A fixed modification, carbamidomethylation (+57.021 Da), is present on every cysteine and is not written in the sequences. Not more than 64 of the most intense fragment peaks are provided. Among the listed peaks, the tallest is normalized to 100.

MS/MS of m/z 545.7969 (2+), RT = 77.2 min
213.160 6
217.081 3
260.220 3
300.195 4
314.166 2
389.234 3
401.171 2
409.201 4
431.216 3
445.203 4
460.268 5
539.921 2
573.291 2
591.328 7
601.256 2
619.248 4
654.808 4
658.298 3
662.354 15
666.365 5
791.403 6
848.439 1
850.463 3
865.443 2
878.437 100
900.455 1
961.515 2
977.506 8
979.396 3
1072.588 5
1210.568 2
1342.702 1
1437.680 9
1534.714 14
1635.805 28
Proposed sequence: LVSEAMAELK
Certainty: 99%
Other candidates: none in contention
Mass error: +4.8 ppm; Share of listed intensity explained: 58%; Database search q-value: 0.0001; Organism: Xenopus laevis; Neutral mass: 1089.579 Da; Residues the ladder does not order: E8-K10
Ion assignments: b2 213.16; b3 300.20; y3 389.23; y8-NH3^2+ 431.22; y4 460.27; y5 591.33; y6 662.35; y7 791.40; y8 878.44; y9 977.51

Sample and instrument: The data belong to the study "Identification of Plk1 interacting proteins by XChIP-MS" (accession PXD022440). The sample under study is from Xenopus laevis. Experimental condition: material: chromatin immunoprecipitate from sperm nuclei replicated in egg extract; extract: formaldehyde cross-linked chromatin immunoprecipitation, in-gel tryptic digest. Peptides were produced with trypsin as the protease. Measured on TripleTOF 4600.